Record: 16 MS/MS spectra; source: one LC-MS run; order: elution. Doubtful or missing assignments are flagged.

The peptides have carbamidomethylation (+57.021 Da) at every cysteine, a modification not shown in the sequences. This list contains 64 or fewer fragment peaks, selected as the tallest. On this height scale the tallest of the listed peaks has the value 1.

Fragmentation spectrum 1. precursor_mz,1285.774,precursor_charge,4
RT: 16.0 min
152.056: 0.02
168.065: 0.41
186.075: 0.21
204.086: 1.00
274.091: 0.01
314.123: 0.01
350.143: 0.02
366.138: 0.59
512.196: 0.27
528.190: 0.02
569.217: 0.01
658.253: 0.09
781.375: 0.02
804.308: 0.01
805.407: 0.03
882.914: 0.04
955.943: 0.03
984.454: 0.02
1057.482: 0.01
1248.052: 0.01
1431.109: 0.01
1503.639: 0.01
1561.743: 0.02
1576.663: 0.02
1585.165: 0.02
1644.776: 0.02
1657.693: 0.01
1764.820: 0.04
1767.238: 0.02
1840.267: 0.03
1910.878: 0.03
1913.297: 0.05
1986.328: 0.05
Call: no confident match

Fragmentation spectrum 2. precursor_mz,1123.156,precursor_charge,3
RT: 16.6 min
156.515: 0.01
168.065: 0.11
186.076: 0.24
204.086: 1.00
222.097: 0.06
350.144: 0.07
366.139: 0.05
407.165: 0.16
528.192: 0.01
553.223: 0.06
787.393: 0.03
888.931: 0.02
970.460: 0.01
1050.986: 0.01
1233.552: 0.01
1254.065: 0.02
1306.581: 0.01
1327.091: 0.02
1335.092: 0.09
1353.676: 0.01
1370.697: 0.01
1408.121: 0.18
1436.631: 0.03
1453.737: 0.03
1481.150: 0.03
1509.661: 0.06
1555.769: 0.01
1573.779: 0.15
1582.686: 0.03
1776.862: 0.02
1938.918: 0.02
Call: none found

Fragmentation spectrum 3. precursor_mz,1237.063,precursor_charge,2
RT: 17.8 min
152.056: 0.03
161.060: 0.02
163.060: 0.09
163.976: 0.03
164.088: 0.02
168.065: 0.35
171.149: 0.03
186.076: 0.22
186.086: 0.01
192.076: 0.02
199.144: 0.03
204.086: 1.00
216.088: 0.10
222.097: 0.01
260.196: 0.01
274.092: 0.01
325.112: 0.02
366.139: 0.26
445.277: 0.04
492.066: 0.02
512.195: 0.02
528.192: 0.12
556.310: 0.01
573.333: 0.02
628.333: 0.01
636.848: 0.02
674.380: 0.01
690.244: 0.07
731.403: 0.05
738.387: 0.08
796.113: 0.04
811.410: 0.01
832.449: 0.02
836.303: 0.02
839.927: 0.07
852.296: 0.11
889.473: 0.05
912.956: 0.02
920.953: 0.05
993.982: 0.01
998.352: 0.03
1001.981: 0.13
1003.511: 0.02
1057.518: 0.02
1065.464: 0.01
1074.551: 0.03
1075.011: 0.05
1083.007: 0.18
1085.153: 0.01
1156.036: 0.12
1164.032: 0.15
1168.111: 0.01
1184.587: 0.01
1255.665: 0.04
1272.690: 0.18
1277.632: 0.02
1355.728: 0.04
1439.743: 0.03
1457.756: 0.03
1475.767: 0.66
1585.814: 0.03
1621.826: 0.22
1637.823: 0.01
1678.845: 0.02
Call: VVAN[+1200.4280]GTGTQGQLK (prob. 90%)
Modified residues: an N-glycan of composition HexNAc2Hex4Fuc1 on N4 | Formula: C99H169N19O53 | Calculated monoisotopic mass: 2472.1113 Da | Backbone bonds with an ion: 9 of 12
Fragment ions: 260.196 = y_2, 445.277 = y_4, 573.333 = y_5, 674.380 = y_6, 731.403 = y_7, 832.449 = y_8, 889.473 = y_9, 1003.511 = y_10, 1074.551 = y_11, 199.144 = b_2, 556.310 = y_5-NH3, 1057.518 = y_11-NH3, 171.149 = a_2, 168.065 = HexNAc-2H2O oxonium, 186.076 = HexNAc-H2O oxonium, 204.086 = HexNAc oxonium, 366.139 = HexHexNAc oxonium, 512.195 = HexHexNAcFuc oxonium, 528.192 = Hex2HexNAc oxonium, 636.848 = Y0++, 738.387 = Y1++, 839.927 = Y2++, 912.956 = Y2+Fuc++, 920.953 = Y3++, 1001.981 = Y4++, 1083.007 = Y5++, 1272.690 = Y0, 1475.767 = Y1, 1621.826 = Y1+Fuc, 1678.845 = Y2, 186.086 = int(AN)

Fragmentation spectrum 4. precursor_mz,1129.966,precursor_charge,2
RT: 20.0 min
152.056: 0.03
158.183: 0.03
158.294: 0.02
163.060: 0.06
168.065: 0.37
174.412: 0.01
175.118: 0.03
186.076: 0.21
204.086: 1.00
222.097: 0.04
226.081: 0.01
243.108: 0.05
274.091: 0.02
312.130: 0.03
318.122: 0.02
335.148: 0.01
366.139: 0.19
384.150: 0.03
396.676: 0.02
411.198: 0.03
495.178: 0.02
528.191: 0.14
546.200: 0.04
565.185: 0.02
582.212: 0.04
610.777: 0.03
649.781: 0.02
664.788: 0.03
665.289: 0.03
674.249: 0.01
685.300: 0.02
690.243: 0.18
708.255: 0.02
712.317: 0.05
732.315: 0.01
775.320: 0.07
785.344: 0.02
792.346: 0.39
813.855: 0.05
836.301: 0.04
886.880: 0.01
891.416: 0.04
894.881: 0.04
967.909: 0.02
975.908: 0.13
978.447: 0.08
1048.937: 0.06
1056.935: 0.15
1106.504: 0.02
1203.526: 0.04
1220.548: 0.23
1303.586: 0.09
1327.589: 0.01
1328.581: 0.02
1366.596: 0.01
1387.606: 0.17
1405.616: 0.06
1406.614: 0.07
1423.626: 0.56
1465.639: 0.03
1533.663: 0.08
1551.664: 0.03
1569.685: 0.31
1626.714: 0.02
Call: N[+1038.3751]QSVPLSCCR (prob. 90%)
Modified residues: an N-glycan of composition HexNAc2Hex3Fuc1 on N1 | Formula: C87H147N19O46S2 | Calculated monoisotopic mass: 2257.9189 Da | Backbone bonds with an ion: 8 of 9
Fragment ions: 175.118 = y_1, 335.148 = y_2, 495.178 = y_3, 582.212 = y_4, 792.346 = y_6, 396.676 = y_6++, 891.416 = y_7, 978.447 = y_8, 1106.504 = y_9, 243.108 = b_2, 318.122 = y_2-NH3, 565.185 = y_4-NH3, 775.320 = y_6-NH3, 226.081 = b_2-NH3, 312.130 = b_3-H2O, 411.198 = b_4-H2O, 168.065 = HexNAc-2H2O oxonium, 186.076 = HexNAc-H2O oxonium, 204.086 = HexNAc oxonium, 366.139 = HexHexNAc oxonium, 528.191 = Hex2HexNAc oxonium, 610.777 = Y0++, 712.317 = Y1++, 785.344 = Y1+Fuc++, 813.855 = Y2++, 886.880 = Y2+Fuc++, 894.881 = Y3++, 975.908 = Y4++, 1056.935 = Y5++, 1220.548 = Y0, 1423.626 = Y1, 1569.685 = Y1+Fuc, 1626.714 = Y2

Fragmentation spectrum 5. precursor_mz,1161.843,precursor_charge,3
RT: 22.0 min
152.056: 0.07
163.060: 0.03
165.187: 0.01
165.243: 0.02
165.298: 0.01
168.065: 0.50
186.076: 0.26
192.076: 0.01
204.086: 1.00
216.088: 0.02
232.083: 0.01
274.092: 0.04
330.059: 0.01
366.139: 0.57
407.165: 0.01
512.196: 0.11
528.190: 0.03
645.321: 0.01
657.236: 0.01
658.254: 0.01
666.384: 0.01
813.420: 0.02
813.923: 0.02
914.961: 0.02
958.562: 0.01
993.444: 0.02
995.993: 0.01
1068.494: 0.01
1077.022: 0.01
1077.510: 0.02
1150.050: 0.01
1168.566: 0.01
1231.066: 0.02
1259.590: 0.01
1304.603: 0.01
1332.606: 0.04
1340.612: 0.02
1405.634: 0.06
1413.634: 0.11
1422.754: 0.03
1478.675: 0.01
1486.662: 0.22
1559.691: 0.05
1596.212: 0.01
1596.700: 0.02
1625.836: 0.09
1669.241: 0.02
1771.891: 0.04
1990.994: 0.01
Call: not identified

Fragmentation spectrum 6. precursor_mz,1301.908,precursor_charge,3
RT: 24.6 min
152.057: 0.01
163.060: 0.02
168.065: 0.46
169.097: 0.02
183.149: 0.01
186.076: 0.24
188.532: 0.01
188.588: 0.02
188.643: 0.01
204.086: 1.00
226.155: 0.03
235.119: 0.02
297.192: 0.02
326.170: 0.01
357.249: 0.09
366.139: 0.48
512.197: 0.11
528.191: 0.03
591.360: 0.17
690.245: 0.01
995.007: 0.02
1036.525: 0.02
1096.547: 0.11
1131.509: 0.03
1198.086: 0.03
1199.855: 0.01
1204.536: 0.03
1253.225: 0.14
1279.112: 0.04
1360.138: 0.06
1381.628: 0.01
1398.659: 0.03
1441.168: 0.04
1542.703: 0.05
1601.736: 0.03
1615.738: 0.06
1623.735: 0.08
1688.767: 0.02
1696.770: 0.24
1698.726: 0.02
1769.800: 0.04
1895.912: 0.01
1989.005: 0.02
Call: APKPVEMVENSTDPHPIK plus an N-glycan near 1915 Da; its composition is open (prob. 90%)
Fragment ions: 357.249 = y_3, 591.360 = y_5, 169.097 = b_2, 297.192 = b_3, 1398.659 = b_13, 1381.628 = b_13-NH3, 1615.738 = b_15-NH3, 168.065 = HexNAc-2H2O oxonium, 186.076 = HexNAc-H2O oxonium, 204.086 = HexNAc oxonium, 366.139 = HexHexNAc oxonium, 512.197 = HexHexNAcFuc oxonium, 528.191 = Hex2HexNAc oxonium, 995.007 = Y0++, 1096.547 = Y1++, 1198.086 = Y2++, 1279.112 = Y3++, 1360.138 = Y4++, 1441.168 = Y5++, 1989.005 = Y0, 226.155 = int(PK), 235.119 = int(PH), 326.170 = int(PVE)

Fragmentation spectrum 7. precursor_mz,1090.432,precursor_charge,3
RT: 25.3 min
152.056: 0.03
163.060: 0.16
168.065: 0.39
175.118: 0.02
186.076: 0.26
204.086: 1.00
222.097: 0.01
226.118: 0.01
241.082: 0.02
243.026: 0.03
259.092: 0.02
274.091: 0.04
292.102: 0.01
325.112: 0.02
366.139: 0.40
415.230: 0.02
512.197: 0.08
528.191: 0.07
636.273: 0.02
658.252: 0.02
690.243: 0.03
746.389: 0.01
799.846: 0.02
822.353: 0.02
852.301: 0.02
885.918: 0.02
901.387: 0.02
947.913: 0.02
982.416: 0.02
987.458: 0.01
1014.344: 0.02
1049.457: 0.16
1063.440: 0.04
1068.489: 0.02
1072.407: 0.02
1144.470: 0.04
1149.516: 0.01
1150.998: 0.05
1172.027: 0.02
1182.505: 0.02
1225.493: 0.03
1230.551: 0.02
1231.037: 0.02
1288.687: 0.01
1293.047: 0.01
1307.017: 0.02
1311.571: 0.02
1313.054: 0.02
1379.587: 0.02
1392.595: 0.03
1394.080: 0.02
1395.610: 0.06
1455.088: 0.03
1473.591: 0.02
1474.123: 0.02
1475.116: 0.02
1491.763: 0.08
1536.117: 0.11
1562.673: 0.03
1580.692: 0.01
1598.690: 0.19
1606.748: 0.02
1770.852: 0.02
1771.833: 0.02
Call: NVSCLWCNTNK with an N-glycan of about 1874 Da, composition not settled (prob. 90%)
Fragment ions: 636.273 = y_5, 822.353 = y_6, 1182.505 = y_9, 168.065 = HexNAc-2H2O oxonium, 186.076 = HexNAc-H2O oxonium, 204.086 = HexNAc oxonium, 366.139 = HexHexNAc oxonium, 512.197 = HexHexNAcFuc oxonium, 528.191 = Hex2HexNAc oxonium, 799.846 = Y1++, 901.387 = Y2++, 982.416 = Y3++, 1063.440 = Y4++, 1144.470 = Y5++, 1395.610 = Y0, 1598.690 = Y1

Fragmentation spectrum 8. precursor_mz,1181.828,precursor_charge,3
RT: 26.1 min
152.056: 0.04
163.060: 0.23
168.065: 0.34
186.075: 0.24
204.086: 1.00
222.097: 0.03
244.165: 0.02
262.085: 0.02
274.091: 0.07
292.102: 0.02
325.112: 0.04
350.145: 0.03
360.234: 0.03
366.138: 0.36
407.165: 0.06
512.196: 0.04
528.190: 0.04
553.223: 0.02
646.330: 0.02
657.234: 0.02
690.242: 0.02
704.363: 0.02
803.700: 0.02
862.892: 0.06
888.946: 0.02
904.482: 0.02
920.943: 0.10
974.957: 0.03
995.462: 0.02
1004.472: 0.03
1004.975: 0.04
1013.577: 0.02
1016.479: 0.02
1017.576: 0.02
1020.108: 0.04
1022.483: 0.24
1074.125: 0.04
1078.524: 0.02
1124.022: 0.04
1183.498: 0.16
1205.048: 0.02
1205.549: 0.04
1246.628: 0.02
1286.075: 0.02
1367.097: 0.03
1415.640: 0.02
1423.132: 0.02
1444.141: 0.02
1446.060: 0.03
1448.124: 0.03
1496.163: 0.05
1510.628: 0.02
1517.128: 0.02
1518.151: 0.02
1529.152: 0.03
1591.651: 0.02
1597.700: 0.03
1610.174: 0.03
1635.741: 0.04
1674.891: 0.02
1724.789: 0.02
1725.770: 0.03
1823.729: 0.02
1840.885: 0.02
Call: NM[+15.9949]SFVNDLTVTQDGRK plus an N-glycan near 1703 Da; its composition is open (prob. 90%)
Fragment ions: 360.234 = y_3, 704.363 = y_6, 904.482 = y_8, 1017.576 = y_9, 1246.628 = y_11, 262.085 = b_2, 168.065 = HexNAc-2H2O oxonium, 186.075 = HexNAc-H2O oxonium, 204.086 = HexNAc oxonium, 366.138 = HexHexNAc oxonium, 528.190 = Hex2HexNAc oxonium, 803.700 = Y3+++, 920.943 = Y0++, 1022.483 = Y1++, 1124.022 = Y2++, 1205.048 = Y3++, 1286.075 = Y4++, 1367.097 = Y5++, 1840.885 = Y0, 1205.549 = Y3++ isotope

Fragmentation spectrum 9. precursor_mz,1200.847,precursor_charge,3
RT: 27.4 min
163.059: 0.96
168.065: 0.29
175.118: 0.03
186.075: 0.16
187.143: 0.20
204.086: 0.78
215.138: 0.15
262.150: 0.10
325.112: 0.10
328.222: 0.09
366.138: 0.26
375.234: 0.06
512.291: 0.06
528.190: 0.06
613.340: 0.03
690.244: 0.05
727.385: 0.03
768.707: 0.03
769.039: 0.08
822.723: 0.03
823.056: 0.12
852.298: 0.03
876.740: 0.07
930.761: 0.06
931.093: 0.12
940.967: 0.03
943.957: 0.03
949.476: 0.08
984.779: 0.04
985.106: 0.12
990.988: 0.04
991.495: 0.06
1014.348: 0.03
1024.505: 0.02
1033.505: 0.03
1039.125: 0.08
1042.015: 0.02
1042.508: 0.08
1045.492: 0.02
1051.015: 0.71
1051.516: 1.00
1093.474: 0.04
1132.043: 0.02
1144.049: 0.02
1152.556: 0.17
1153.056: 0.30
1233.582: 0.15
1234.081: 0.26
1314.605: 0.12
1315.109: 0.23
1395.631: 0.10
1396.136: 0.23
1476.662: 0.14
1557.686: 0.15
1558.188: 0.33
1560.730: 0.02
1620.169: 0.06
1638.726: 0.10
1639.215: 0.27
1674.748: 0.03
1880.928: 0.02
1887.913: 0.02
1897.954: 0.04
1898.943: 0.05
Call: TILVDNNTWNNTHISR and an N-glycan of composition HexNAc2Hex8 (+1702.581 Da), position not fixed by the fragments (prob. 90%)
Fragment ions: 175.118 = y_1, 262.150 = y_2, 375.234 = y_3, 512.291 = y_4, 613.340 = y_5, 727.385 = y_6, 215.138 = b_2, 328.222 = b_3, 187.143 = a_2, 168.065 = HexNAc-2H2O oxonium, 186.075 = HexNAc-H2O oxonium, 204.086 = HexNAc oxonium, 366.138 = HexHexNAc oxonium, 528.190 = Hex2HexNAc oxonium, 768.707 = Y2+++, 822.723 = Y3+++, 876.740 = Y4+++, 930.761 = Y5+++, 949.476 = Y0++, 1051.015 = Y1++, 1152.556 = Y2++, 1233.582 = Y3++, 1314.605 = Y4++, 1395.631 = Y5++, 1897.954 = Y0, 931.093 = Y5+++ isotope, 1051.516 = Y1++ isotope, 1153.056 = Y2++ isotope, 1234.081 = Y3++ isotope, 1315.109 = Y4++ isotope, 1396.136 = Y5++ isotope, 1898.943 = Y0 isotope

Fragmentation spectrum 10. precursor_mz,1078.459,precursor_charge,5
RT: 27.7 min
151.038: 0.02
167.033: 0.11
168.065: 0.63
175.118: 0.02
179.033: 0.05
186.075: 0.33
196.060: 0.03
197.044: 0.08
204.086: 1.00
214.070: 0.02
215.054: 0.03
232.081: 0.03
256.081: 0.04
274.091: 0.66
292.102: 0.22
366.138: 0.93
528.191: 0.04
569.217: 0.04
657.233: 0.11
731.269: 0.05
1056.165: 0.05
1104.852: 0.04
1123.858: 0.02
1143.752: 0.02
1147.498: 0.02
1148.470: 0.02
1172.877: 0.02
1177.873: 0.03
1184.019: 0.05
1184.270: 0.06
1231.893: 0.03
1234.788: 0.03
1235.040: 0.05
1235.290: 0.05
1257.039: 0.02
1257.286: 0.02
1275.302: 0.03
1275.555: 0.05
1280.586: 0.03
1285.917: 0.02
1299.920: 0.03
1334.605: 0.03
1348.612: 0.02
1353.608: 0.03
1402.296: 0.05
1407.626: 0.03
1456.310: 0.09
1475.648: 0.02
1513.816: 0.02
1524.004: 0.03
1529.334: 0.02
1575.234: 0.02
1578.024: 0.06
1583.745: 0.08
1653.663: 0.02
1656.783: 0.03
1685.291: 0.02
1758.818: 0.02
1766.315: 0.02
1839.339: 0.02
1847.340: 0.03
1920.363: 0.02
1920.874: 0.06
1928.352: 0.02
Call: no confident match

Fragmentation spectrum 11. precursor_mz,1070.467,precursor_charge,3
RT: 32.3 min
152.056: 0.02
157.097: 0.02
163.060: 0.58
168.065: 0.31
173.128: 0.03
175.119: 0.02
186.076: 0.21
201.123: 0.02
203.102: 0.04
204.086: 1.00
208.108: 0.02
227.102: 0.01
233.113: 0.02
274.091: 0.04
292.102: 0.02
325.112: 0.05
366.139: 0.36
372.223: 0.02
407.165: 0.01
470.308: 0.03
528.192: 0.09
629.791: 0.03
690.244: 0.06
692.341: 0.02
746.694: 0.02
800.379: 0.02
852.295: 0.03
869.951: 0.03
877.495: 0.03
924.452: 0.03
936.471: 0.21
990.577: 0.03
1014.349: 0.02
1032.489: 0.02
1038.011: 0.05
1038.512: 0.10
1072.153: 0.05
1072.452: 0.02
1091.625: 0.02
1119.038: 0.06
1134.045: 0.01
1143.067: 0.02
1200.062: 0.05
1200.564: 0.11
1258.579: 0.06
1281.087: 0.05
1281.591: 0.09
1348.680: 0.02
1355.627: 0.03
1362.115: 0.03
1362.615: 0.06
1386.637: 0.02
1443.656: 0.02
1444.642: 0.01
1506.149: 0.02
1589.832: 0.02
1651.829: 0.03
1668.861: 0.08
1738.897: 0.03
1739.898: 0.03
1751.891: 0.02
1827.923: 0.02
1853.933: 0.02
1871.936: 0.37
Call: TVIRPFYLTNSSGVD, glycosylated (about 1541 Da of glycan, composition uncertain) (prob. 90%)
Fragment ions: 233.113 = y_2, 201.123 = b_2, 470.308 = b_4, 877.495 = b_7, 990.577 = b_8, 1091.625 = b_9, 173.128 = a_2, 168.065 = HexNAc-2H2O oxonium, 186.076 = HexNAc-H2O oxonium, 204.086 = HexNAc oxonium, 366.139 = HexHexNAc oxonium, 528.192 = Hex2HexNAc oxonium, 692.341 = Y2+++, 800.379 = Y4+++, 936.471 = Y1++, 1038.011 = Y2++, 1119.038 = Y3++, 1200.062 = Y4++, 1281.087 = Y5++, 1668.861 = Y0, 1871.936 = Y1, 157.097 = int(GV), 1038.512 = Y2++ isotope, 1200.564 = Y4++ isotope, 1281.591 = Y5++ isotope

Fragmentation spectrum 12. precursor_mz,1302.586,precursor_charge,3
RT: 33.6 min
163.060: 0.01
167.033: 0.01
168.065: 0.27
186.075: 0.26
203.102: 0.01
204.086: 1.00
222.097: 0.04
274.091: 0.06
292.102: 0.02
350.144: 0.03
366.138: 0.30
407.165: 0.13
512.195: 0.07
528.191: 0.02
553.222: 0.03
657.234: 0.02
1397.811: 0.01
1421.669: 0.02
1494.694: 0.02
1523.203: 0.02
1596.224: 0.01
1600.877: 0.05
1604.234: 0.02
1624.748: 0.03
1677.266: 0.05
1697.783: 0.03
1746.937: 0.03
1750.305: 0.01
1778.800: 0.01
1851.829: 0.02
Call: unassigned

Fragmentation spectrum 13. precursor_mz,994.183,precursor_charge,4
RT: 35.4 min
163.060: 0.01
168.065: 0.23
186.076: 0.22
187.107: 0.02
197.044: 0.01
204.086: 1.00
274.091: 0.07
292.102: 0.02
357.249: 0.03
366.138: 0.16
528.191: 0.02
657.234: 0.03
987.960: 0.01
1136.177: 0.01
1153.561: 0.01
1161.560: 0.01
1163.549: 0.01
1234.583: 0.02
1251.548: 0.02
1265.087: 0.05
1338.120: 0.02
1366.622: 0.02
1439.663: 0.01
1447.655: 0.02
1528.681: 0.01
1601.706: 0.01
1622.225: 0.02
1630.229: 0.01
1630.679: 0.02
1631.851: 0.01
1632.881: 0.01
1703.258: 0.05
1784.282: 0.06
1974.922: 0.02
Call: unassigned

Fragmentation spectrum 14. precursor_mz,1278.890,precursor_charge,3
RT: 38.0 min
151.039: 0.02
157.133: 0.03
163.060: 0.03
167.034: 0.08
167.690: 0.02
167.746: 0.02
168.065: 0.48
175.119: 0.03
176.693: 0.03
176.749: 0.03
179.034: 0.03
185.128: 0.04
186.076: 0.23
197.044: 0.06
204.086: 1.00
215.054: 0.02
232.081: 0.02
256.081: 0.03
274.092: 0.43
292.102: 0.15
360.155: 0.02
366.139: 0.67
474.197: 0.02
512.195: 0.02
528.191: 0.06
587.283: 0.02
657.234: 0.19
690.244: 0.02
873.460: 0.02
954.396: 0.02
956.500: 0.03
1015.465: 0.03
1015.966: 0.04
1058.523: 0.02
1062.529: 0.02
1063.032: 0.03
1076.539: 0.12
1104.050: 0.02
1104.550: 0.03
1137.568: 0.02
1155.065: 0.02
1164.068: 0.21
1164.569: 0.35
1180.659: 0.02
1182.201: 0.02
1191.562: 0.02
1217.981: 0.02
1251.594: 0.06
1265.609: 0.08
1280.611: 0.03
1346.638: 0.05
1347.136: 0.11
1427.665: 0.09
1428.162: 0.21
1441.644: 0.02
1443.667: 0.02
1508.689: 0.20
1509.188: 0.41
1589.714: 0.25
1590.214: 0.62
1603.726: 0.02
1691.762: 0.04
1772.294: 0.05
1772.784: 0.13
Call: ALLPFDNLHDDPCLLTNR carrying about 1711 Da of N-glycan of unsettled composition (prob. 90%)
Fragment ions: 175.119 = y_1, 873.460 = y_7, 185.128 = b_2, 1251.594 = b_11, 1508.689 = b_13, 157.133 = a_2, 168.065 = HexNAc-2H2O oxonium, 186.076 = HexNAc-H2O oxonium, 204.086 = HexNAc oxonium, 274.092 = NeuAc-H2O oxonium, 292.102 = NeuAc oxonium, 366.139 = HexHexNAc oxonium, 528.191 = Hex2HexNAc oxonium, 657.234 = HexHexNAcNeuAc oxonium, 1062.529 = Y0++, 1164.068 = Y1++, 1265.609 = Y2++, 1346.638 = Y3++, 1427.665 = Y4++, 360.155 = int(PFD), 474.197 = int(PFDN), 587.283 = int(PFDNL), 1063.032 = Y0++ isotope, 1164.569 = Y1++ isotope, 1347.136 = Y3++ isotope, 1428.162 = Y4++ isotope

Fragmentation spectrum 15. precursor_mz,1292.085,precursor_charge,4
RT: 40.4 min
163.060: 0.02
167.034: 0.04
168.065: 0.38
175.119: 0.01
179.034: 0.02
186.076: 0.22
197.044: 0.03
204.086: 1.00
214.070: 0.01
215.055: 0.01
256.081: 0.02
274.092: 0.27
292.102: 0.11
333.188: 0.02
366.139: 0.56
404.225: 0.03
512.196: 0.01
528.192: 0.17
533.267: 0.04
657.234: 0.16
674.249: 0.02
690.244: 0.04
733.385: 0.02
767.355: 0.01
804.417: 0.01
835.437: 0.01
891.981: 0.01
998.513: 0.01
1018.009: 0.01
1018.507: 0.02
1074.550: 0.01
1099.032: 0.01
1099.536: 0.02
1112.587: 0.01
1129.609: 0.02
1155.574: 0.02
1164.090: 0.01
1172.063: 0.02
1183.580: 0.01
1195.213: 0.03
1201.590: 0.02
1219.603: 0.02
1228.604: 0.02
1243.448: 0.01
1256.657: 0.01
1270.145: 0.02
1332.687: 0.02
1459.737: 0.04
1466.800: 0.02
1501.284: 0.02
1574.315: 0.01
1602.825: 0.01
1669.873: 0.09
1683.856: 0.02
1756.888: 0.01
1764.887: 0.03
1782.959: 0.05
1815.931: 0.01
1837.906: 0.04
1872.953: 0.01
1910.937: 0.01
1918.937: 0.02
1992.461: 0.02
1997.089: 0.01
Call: unidentified

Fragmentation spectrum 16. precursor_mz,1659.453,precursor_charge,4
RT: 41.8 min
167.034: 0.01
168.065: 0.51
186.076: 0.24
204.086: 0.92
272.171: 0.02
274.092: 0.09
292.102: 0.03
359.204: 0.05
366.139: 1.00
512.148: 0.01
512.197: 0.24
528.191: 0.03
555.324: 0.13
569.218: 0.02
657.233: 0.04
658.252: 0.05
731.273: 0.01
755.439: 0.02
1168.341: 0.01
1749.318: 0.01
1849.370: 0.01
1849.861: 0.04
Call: no reliable match

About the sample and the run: Protein digestion was performed with trypsin. Fragmentation | HCD.